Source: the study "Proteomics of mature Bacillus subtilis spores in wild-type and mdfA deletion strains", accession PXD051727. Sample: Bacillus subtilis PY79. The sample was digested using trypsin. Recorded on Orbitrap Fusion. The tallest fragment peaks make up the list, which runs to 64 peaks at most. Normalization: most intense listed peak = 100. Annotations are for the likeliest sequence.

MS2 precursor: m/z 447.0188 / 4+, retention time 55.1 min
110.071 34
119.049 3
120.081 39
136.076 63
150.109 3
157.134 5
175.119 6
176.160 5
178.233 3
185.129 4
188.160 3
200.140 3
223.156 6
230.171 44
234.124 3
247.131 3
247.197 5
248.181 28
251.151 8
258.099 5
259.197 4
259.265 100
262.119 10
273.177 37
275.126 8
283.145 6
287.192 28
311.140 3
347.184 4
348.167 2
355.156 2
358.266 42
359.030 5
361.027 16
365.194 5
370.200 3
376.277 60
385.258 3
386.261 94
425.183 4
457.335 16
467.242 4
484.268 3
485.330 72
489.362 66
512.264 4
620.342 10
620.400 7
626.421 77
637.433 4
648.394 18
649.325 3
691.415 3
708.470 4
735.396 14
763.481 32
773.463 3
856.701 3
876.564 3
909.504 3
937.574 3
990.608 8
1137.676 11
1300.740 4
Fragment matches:
m/z 110.071: immonium H
m/z 120.081: immonium F
m/z 136.076: immonium Y
m/z 223.156: int(IH-CO)
m/z 230.171: tag ion
m/z 234.124: int(FN-CO)
m/z 247.131: int(HH-CO)
m/z 251.151: int(IH)
m/z 259.197: a1
m/z 262.119: int(FN)
m/z 275.126: int(HH)
m/z 283.145: int(YF-CO)
m/z 287.192: b1
m/z 311.140: int(YF)
m/z 358.266: a2
m/z 365.194: int(NIH)
m/z 376.277: y1
m/z 386.261: b2
m/z 425.183: int(YFN)
m/z 457.335: a3
m/z 485.330: b3
m/z 489.362: y2
m/z 512.264: int(FNIH)
m/z 620.400: a4
m/z 626.421: y3
m/z 648.394: b4
m/z 763.481: y4
m/z 876.564: y5
m/z 909.504: b6
m/z 990.608: y6
m/z 1137.676: y7
m/z 1300.740: y8
Candidate peptides:
1. [TMT6plex]-GVVYFNIHHIK[TMT6plex] - 99%
Formula: C80[13C]8H135N19[15N]2O18 | Precursor error: -2.4 ppm | Share of listed intensity explained: 72% | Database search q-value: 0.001 | Source protein: Spore coat protein B (cotB, P07789) | Position in protein: 133-143 | Taxon: Bacillus subtilis | Measured neutral mass: 1784.046 Da | Termini: one end was not made by the enzyme | Residues whose order the peaks leave open: none